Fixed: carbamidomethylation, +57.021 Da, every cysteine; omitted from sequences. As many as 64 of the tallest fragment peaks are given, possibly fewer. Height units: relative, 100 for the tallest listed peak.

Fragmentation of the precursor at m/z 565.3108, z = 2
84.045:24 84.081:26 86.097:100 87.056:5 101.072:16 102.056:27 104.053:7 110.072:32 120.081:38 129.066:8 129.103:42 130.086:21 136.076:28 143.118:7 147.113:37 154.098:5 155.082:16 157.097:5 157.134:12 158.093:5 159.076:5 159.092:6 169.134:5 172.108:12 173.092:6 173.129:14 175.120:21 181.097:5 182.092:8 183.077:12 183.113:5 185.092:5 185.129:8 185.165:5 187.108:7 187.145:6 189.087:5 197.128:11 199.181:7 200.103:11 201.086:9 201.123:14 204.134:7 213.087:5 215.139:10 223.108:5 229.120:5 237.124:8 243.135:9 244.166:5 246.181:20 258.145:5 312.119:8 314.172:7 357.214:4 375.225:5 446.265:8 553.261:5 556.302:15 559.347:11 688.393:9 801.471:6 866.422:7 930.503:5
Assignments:
  86.097 immonium L/I
  129.103 y1-H2O
  147.113 y1
  102.056 immonium E
  84.081 immonium K-NH3
  84.045 immonium E-H2O
  130.086 y1-NH3
  246.181 y2
  101.072 a1
  556.302 p-H2O 2+
  172.108 a2
  183.077 b2-NH3
  200.103 b2
  559.347 y5
  688.393 y6
  182.092 b2-H2O
  446.265 y4
  312.119 b3-NH3
  314.172 int(AEL)
  866.422 b8-H2O
  801.471 y7
  375.225 y3
  553.261 b5-H2O
  357.214 y3-H2O
Possible sequences:
#1 QAELELAEVK (very strong)
Modified residues: none
Molecular formula: C49H84N12O18
Calculated mass: 1128.6027 Da
Precursor mass error: +3.9 ppm
Matched intensity: 54%
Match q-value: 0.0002
Protein: MYOsin heavy chain structural genes (myo-5, Q21000)
Location: 1711-1720
Taxon: Caenorhabditis elegans
Residues the ladder does not order: Q1-A2

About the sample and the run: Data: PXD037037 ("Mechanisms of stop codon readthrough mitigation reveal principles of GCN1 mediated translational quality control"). The study covers Caenorhabditis elegans and Homo sapiens. Proteins were digested with trypsin. Fragment spectra were generated by HCD and measured on Q Exactive HF.